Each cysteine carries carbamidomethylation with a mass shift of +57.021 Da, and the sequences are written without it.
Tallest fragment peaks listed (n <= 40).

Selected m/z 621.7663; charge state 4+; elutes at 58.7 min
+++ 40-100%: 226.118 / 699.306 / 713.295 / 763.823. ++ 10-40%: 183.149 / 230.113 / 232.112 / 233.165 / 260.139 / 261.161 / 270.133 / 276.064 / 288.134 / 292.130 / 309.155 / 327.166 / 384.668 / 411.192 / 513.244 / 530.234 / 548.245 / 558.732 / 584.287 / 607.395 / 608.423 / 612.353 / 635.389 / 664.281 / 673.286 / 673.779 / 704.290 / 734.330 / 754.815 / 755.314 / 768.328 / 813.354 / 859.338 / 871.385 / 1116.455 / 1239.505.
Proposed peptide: PQTWADCVTWACHHWHTQY (firm, 99%)
Modifications: only the fixed ones | Calculated monoisotopic mass: 2483.0324 Da | Explained intensity: 71% | Measured neutral mass: 2483.036 Da
Fragment matches:
b2: 226.118
int QT: 230.113
int TW-CO: 260.139
int DC: 276.064
int TW: 288.134
y2-H2O: 292.130
b3-H2O: 309.155
b3: 327.166
y3: 411.192
b4: 513.244
y4-H2O: 530.234
y4: 548.245
b5: 584.287
b6: 699.306
y10-H2O^2: 704.290
y10^2: 713.295
y5: 734.330
y11-H2O^2: 754.815
y11-NH3^2: 755.314
y11^2: 763.823
b18^3: 768.328
y12^2: 813.354
b7: 859.338
y6: 871.385
y9: 1239.505

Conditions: Source organism: Homo sapiens. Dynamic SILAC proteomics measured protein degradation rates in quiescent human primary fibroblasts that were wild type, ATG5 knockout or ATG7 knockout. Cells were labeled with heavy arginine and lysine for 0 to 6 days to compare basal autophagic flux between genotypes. Fragmentation was carried out by HCD.